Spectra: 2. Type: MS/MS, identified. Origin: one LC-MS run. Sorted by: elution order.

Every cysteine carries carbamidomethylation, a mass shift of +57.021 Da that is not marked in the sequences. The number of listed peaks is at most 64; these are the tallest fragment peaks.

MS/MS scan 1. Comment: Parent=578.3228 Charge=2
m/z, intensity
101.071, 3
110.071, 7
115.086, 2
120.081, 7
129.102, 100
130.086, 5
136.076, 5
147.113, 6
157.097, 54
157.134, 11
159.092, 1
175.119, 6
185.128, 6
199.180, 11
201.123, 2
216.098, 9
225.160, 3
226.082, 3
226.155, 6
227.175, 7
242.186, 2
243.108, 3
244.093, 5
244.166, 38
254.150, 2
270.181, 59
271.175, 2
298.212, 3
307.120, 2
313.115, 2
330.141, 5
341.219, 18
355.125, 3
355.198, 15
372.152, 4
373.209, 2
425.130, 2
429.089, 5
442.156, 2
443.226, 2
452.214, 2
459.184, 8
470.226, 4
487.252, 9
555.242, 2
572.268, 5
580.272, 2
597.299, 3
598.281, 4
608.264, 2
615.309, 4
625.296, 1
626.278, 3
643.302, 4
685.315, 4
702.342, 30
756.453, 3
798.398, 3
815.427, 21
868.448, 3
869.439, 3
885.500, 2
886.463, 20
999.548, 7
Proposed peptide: (+43.01)-ILALSQNEPK [high, 99%]
Intensity explained: 84%; Protein match: Soluble lamin-associated protein of 75 kDa (FAM169A, Q9Y6X4); Position in protein: 265-274; Observed mass: 1154.631 Da; Order not shown by the fragments: none
Peak annotations: 147.11 = y1, 244.17 = y2, 373.21 = y3, 487.25 = y4, 615.31 = y5, 702.34 = y6, 815.43 = y7, 886.46 = y8, 999.55 = y9, 157.10 = b1, 270.18 = b2, 341.22 = b3, 130.09 = y1-NH3, 226.16 = y2-H2O, 355.20 = y3-H2O, 470.23 = y4-NH3, 597.30 = y5-H2O, 598.28 = y5-NH3, 685.32 = y6-NH3, 798.40 = y7-NH3, 868.45 = y8-H2O, 869.44 = y8-NH3, 129.10 = a1, 242.19 = a2, 157.13 = internal LA-CO, 185.13 = internal LA, 201.12 = internal LS, 216.10 = internal SQ, 226.08 = internal NE-H2O, 243.11 = internal QN, 244.09 = internal NE, 298.21 = internal LAL, 330.14 = internal SQN, 372.15 = internal QNE, 443.23 = internal LSQN, 459.18 = internal SQNE, 101.07 = imm Q

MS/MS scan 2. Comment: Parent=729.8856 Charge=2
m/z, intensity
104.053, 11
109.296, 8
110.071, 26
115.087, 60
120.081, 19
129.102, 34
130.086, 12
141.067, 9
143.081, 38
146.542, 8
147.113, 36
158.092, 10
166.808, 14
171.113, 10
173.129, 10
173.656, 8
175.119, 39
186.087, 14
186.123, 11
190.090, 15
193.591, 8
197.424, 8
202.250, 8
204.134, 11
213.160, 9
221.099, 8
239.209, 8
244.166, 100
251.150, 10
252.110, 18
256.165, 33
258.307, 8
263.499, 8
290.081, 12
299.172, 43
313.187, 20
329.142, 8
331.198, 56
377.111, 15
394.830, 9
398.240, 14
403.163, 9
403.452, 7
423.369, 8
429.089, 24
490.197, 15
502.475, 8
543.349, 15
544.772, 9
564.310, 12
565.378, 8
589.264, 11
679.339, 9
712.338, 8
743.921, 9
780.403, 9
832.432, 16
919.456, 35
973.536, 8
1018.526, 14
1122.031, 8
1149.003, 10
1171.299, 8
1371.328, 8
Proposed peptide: (+43.01)-VLGQVSCELVSPK [high, 99%]
Intensity explained: 56%; Protein match: Exosome complex component RRP45 (EXOSC9, Q06265); Position in protein: 55-67; Observed mass: 1457.757 Da; Order not shown by the fragments: S6-E8, L9-V10
Peak annotations: 147.11 = y1, 244.17 = y2, 331.20 = y3, 543.35 = y5, 919.46 = y8, 1018.53 = y9, 143.08 = b1, 256.17 = b2, 313.19 = b3, 129.10 = y1-H2O, 130.09 = y1-NH3, 115.09 = a1, 158.09 = internal GQ-CO, 171.11 = internal LG, 186.09 = internal GQ, 213.16 = internal LV, 290.08 = internal CE, 299.17 = internal LGQ, 377.11 = internal SCE, 398.24 = internal LGQV, 403.16 = internal CEL, 490.20 = internal SCEL

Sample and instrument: Organism: Homo sapiens. Experimental condition: clinical group: histologically normal; time: adult; material: CD4+ T cells; extract: basic reversed-phase peptide fractionation; method: basic reversed-phase fractionation, LTQ Orbitrap Velos; fraction: 22. Proteins were digested with trypsin. The experiment used HCD for fragmentation.